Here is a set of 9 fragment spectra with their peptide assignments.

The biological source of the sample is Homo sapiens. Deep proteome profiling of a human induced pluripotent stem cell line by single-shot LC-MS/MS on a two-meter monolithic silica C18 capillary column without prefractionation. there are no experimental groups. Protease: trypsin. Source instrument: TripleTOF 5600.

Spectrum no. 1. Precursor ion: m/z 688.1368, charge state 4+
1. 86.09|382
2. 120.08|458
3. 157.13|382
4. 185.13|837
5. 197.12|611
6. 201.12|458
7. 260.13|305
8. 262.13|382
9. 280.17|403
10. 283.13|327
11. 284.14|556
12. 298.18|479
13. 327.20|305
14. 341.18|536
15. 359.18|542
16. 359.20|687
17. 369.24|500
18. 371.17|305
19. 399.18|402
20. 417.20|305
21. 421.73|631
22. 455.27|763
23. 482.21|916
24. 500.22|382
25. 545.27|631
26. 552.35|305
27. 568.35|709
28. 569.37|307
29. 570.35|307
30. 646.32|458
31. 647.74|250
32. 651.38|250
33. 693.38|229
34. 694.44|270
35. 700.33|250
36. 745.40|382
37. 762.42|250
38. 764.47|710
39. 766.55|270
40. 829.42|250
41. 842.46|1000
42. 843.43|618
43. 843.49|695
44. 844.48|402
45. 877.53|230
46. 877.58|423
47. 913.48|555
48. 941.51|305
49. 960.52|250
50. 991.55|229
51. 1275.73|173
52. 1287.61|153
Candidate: ALAAQLPVLPWSEVTFLAPVTWPDK, probability 90%
Mods: none
Chemical formula: C133H201N29O34
Monoisotopic mass: 2748.4891 Da
Matched intensity: 44%
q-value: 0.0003
Annotation: [(185.13, "b2"), (280.17, "internal PVT-H2O"), (298.18, "internal PVT"), (341.18, "y3-H2O"), (359.20, "y3"), (371.17, "internal PWS"), (417.20, "internal SEVT"), (421.73, "y7 2+"), (455.27, "b5"), (500.22, "internal PWSE"), (545.27, "y4"), (568.35, "b6"), (646.32, "y5"), (700.33, "internal PWSEVT"), (745.40, "y6"), (764.47, "b8"), (842.46, "y7"), (913.48, "y8")]

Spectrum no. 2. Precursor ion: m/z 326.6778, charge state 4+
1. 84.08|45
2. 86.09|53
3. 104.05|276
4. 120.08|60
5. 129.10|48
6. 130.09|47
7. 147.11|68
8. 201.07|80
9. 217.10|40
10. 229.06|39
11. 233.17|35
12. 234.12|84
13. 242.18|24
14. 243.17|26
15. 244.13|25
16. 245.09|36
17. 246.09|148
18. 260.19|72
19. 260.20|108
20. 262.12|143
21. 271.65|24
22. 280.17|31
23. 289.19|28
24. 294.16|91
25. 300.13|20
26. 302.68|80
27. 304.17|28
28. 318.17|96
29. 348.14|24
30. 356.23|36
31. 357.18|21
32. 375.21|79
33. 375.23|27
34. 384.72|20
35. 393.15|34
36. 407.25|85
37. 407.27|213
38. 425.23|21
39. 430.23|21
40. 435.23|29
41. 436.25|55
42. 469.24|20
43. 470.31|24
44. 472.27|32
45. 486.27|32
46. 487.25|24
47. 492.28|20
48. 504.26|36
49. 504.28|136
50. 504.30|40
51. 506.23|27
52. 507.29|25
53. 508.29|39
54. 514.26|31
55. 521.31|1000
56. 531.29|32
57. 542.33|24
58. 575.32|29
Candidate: LQSTGNKAEDIK, probability 90%
Mods: none
Chemical formula: C54H94N16O21
Monoisotopic mass: 1302.6779 Da
Matched intensity: 14%
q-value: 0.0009
Annotation: [(84.08, "K-NH3 immonium"), (86.09, "L/I immonium"), (129.10, "y1-H2O"), (130.09, "y1-NH3"), (147.11, "y1"), (243.17, "y2-NH3"), (244.13, "y4-NH3 2+"), (260.20, "y2"), (375.23, "y3"), (430.23, "b4"), (435.23, "parent 3+"), (469.24, "b5-H2O"), (487.25, "b5"), (504.26, "y4")]

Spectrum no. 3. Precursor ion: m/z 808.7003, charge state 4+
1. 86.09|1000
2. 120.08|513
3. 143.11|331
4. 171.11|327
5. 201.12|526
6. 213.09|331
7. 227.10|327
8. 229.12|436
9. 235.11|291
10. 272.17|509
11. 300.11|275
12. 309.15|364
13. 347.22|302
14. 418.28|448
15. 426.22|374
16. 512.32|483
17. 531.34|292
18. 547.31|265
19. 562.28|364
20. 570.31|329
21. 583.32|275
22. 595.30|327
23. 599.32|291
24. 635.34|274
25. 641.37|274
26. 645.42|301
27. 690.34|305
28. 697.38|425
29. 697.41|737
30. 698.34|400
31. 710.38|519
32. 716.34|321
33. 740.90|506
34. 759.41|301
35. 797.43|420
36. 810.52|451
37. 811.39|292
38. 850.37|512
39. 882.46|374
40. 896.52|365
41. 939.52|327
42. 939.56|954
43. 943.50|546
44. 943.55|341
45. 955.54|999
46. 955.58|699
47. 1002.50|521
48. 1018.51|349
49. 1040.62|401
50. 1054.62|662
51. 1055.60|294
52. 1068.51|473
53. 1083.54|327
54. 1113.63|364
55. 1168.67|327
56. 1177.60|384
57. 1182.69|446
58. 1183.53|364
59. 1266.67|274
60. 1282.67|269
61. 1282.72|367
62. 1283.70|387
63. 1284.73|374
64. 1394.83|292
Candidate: RLLEQGLETQNPTQVGTALQVFYNLGTLK, probability 90%
Mods: none
Chemical formula: C144H235N39O45
Monoisotopic mass: 3230.7299 Da
Matched intensity: 21%
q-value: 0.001
Annotation: [(201.12, "y4-NH3 2+"), (418.28, "y4"), (512.32, "b4"), (531.34, "y5"), (583.32, "y10-NH3 2+"), (697.41, "b6"), (740.90, "b13 2+"), (939.52, "b8"), (955.54, "y8"), (1054.62, "y9"), (1282.67, "b11")]

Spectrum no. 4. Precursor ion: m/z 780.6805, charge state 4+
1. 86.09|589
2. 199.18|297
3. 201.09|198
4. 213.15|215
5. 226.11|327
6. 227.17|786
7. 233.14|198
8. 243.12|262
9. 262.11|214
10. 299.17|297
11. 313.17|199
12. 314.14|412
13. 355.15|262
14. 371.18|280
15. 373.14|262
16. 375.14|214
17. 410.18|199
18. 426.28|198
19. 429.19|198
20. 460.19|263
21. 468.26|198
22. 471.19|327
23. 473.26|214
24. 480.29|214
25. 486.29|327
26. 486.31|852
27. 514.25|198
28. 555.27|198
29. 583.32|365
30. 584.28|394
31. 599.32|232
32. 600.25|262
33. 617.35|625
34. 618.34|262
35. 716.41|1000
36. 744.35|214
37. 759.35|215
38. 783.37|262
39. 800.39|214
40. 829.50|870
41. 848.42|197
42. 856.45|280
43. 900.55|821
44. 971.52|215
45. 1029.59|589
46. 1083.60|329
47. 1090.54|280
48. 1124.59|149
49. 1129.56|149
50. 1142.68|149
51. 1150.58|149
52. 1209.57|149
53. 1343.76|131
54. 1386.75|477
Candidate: LLAVEAC[Carbamidomethyl]VNIAQLLPQEDLEALVMPTLR, probability 90%
Mods: carbamidomethylation on C7
Chemical formula: C138H235N35O42S2
Monoisotopic mass: 3118.6770 Da
Matched intensity: 39%
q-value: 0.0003
Annotation: [(199.18, "a2"), (373.14, "internal QED"), (460.19, "internal VEAC[Carbamidomethyl]"), (486.31, "y4"), (617.35, "y5"), (716.41, "y6"), (829.50, "y7"), (856.45, "b8"), (900.55, "y8"), (1029.59, "y9"), (1083.60, "b10"), (1142.68, "y10"), (1386.75, "y12")]

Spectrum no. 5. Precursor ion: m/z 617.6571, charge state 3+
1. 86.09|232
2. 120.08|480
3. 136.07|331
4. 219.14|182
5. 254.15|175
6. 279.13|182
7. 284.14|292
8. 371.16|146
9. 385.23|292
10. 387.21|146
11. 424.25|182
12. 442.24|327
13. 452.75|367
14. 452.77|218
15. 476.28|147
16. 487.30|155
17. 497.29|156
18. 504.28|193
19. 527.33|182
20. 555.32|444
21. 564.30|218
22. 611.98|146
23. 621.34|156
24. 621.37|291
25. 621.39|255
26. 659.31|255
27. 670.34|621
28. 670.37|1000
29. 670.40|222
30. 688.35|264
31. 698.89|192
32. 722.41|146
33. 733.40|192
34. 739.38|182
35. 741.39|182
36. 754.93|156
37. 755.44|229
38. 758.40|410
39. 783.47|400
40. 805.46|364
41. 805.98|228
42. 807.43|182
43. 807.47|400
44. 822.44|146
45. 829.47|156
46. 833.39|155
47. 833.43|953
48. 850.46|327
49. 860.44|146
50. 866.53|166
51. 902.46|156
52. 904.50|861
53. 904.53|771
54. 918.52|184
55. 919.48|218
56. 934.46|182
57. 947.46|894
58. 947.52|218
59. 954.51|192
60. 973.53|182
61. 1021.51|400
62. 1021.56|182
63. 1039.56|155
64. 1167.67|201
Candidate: RLDGIDYNPWVEFVK, probability 90%
Mods: none
Chemical formula: C87H127N21O24
Monoisotopic mass: 1849.9363 Da
Matched intensity: 27%
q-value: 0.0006
Annotation: [(86.09, "L/I immonium"), (442.24, "b4"), (452.75, "y7 2+"), (504.28, "y4-H2O"), (527.33, "a5"), (555.32, "b5"), (611.98, "parent-NH3 3+"), (621.37, "y5"), (659.31, "internal PWVEF"), (670.34, "b6"), (807.43, "y6"), (904.50, "y7"), (947.46, "b8")]

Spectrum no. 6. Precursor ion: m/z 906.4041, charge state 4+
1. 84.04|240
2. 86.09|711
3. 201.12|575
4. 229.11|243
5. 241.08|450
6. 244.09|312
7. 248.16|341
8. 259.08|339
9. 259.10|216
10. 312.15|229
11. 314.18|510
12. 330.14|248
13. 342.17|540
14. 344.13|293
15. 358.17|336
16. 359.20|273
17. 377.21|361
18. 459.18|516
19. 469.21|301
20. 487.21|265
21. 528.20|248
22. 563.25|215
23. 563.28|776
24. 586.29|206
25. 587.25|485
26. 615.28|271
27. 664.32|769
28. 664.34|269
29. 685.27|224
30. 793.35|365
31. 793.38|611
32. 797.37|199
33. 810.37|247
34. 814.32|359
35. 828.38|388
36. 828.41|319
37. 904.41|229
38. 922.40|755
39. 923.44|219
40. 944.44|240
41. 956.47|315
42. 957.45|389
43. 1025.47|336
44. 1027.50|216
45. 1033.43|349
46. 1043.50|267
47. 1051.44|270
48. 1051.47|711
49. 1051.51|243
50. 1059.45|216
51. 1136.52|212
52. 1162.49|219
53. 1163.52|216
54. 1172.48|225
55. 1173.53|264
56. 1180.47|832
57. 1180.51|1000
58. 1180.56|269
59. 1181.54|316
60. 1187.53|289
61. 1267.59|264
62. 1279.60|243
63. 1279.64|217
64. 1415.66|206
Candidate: [Acetyl]-ADIDNKEQSELDQDLDDVEEVEEEETGEETK, probability 90%
Mods: acetylation on the N-terminus
Chemical formula: C146H228N36O71
Monoisotopic mass: 3621.5337 Da
Matched intensity: 32%
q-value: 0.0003
Annotation: [(248.16, "y2"), (314.18, "a3"), (342.17, "b3"), (359.20, "y3-H2O"), (487.21, "internal DNKE"), (664.32, "y6"), (793.35, "y7"), (810.37, "b7-H2O"), (828.38, "b7"), (904.41, "y8-H2O"), (922.40, "y8"), (1025.47, "b9-H2O"), (1033.43, "y9-H2O"), (1051.44, "y9"), (1162.49, "y10-H2O"), (1172.48, "b20 2+"), (1180.47, "y10"), (1267.59, "b11-H2O")]

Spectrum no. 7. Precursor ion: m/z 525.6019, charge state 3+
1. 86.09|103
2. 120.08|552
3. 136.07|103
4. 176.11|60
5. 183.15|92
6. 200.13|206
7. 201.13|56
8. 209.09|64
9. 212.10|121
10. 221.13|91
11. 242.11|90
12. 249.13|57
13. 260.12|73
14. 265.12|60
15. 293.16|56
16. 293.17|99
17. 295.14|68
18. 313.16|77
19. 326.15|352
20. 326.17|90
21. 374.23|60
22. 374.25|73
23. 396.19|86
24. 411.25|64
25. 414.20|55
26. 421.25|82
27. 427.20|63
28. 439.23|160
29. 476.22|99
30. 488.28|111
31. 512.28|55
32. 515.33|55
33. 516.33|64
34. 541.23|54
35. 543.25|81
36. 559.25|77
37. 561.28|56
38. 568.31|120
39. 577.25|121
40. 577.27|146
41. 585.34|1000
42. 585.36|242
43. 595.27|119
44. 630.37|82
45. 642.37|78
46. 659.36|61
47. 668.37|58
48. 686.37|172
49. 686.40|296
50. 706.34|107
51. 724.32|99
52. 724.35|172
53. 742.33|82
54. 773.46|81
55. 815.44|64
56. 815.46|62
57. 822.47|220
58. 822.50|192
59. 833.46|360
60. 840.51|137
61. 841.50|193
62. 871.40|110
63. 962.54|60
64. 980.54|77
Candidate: TGTAYTFFTPNNIK, probability 99%
Mods: none
Chemical formula: C73H107N17O22
Monoisotopic mass: 1573.7777 Da
Matched intensity: 44%
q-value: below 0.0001
Annotation: [(86.09, "L/I immonium"), (242.11, "b3-H2O"), (260.12, "b3"), (293.17, "y5 2+"), (313.16, "b4-H2O"), (326.15, "internal PNN"), (374.23, "y3"), (396.19, "internal TFF"), (439.23, "y11 3+"), (476.22, "b5-H2O"), (488.28, "y4"), (568.31, "y5-NH3"), (577.25, "b6-H2O"), (585.34, "y5"), (595.27, "b6"), (668.37, "y6-H2O"), (686.37, "y6"), (724.32, "b7-H2O"), (742.33, "b7"), (815.44, "y7-H2O"), (833.46, "y7"), (871.40, "b8-H2O")]

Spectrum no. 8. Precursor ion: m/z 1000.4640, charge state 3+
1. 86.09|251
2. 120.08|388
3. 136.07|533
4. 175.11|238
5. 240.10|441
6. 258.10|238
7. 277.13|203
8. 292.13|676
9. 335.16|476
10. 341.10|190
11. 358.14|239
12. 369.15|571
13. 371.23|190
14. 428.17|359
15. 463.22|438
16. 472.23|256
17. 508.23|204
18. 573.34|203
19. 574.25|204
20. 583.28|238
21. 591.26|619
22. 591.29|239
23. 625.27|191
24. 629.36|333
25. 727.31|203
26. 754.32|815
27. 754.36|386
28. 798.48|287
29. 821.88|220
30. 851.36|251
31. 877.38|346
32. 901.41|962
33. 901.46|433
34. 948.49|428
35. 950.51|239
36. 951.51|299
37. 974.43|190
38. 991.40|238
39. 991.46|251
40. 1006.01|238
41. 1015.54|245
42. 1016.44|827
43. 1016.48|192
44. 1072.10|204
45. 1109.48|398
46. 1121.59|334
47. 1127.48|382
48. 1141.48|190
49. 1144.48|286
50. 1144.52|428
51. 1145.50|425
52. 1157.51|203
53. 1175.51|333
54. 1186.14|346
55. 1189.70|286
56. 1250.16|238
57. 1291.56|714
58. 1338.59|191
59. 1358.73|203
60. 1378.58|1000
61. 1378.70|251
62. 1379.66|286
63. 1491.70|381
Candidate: YQLDNQDNPSYIGLSFQDFYQQC[Carbamidomethyl]R, probability 99%
Mods: carbamidomethylation on C23
Chemical formula: C132H187N35O44S
Monoisotopic mass: 2998.3192 Da
Matched intensity: 40%
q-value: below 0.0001
Annotation: [(120.08, "F immonium"), (292.13, "b2"), (335.16, "y2"), (358.14, "internal DNQ"), (369.15, "y5-NH3 2+"), (371.23, "internal IGLS"), (574.25, "y4-NH3"), (591.26, "y4"), (754.32, "y5"), (877.38, "b7"), (901.41, "y6"), (991.40, "b8"), (1016.44, "y7"), (1144.48, "y8"), (1175.51, "b10"), (1291.56, "y9"), (1378.58, "y10")]

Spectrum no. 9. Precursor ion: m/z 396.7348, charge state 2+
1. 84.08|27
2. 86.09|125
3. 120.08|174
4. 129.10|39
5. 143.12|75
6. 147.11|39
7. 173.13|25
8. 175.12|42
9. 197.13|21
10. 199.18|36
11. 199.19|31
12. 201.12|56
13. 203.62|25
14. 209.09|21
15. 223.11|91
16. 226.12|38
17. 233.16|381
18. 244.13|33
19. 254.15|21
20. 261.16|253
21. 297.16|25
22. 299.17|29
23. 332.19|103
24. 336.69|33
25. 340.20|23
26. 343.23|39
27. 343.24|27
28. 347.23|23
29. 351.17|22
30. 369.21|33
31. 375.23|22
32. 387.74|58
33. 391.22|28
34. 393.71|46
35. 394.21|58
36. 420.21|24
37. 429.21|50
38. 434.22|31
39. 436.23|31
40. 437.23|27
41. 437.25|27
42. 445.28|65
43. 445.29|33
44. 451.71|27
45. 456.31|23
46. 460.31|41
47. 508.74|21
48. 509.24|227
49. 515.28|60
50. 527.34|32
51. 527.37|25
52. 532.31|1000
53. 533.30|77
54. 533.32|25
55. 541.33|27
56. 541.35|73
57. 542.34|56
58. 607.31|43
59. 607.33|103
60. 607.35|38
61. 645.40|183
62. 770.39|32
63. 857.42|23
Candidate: FLSLANK, probability 99%
Mods: none
Chemical formula: C37H61N9O10
Monoisotopic mass: 791.4541 Da
Matched intensity: 56%
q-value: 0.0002
Annotation: [(84.08, "K-NH3 immonium"), (86.09, "L/I immonium"), (120.08, "F immonium"), (129.10, "y1-H2O"), (147.11, "y1"), (201.12, "internal LS"), (233.16, "a2"), (244.13, "y2-NH3"), (261.16, "b2"), (299.17, "internal LAN"), (332.19, "y3"), (445.28, "y4"), (515.28, "y5-NH3"), (532.31, "b5"), (645.40, "y6")]